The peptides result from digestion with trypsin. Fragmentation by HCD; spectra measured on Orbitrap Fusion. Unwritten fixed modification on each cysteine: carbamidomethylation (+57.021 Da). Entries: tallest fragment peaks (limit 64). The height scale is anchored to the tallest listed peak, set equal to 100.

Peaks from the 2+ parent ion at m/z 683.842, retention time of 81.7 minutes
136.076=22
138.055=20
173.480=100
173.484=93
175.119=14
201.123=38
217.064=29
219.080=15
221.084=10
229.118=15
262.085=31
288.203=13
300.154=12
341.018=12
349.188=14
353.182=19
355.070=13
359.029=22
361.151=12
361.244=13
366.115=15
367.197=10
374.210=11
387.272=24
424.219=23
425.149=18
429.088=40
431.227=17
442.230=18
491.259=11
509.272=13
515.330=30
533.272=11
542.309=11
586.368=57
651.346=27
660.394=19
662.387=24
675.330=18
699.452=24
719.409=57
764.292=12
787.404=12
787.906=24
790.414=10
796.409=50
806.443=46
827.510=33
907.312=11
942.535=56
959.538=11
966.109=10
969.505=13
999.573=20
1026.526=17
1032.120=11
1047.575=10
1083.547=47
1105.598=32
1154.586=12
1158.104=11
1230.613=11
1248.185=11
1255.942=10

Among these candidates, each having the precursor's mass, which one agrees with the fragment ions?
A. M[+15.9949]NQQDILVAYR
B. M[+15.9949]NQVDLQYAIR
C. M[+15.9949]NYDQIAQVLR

The peptide is M[+15.9949]NYDQIAQVLR (C). Matched b and y ion counts: 3 for A, 4 for B and 11 for C.

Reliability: 99%
Peaks accounted for: y1 +R at 175.12; y2 +L at 288.20; y3 +V at 387.27; y4 +Q at 515.33; y5 +A at 586.37; y6 +I at 699.45; y7 +Q at 827.51; y8 +D at 942.54; y9 +Y at 1105.60; b2 +M[+15.9949]N at 262.09; b3 +Y at 425.15; b3-CH4SO at 361.15; b6-NH3 at 764.29; p-NH3^2 at 675.33; Imm-Y at 136.08